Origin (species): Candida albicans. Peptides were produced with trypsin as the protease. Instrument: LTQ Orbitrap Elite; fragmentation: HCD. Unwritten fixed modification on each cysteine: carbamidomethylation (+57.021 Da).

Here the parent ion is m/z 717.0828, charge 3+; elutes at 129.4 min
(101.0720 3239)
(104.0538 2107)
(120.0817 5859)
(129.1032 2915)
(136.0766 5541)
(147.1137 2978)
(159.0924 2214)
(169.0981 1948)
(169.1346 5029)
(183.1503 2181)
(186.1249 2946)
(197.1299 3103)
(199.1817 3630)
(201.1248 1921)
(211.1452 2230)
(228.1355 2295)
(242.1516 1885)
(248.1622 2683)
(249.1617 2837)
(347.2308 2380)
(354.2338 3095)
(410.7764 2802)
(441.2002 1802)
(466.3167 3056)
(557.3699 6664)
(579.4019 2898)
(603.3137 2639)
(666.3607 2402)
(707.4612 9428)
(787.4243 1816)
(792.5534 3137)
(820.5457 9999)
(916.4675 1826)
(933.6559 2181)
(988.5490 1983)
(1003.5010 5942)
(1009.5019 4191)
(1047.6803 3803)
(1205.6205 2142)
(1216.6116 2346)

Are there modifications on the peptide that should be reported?
No, nothing to report.

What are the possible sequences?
{"RPLVLQLINVSEDDPIVTK": 0.99}

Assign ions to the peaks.
101.0720 [Imm-Q] | 129.1032 [y1-H2O] | 147.1137 [y1] | 183.1503 [int PL-CO] | 201.1248 [int VT] | 211.1452 [int PL] | 228.1355 [int IN] | 242.1516 [int LQ] | 248.1622 [y2] | 347.2308 [y3] | 354.2338 [b6 2+] | 410.7764 [b7 2+] | 441.2002 [int DDPI] | 466.3167 [b4] | 557.3699 [y5] | 579.4019 [b5] | 707.4612 [b6] | 787.4243 [y7] | 792.5534 [a7] | 820.5457 [b7] | 916.4675 [y8] | 988.5490 [y18-NH3 2+] | 1003.5010 [y9] | 1047.6803 [b9] | 1216.6116 [y11]

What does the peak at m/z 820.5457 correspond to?
That's b7 at m/z 820.5457, in other words the first 7 residues (RPLVLQL), charge 1+.

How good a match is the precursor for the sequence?
The calculated m/z is 717.0791, so the error is +5.2 ppm.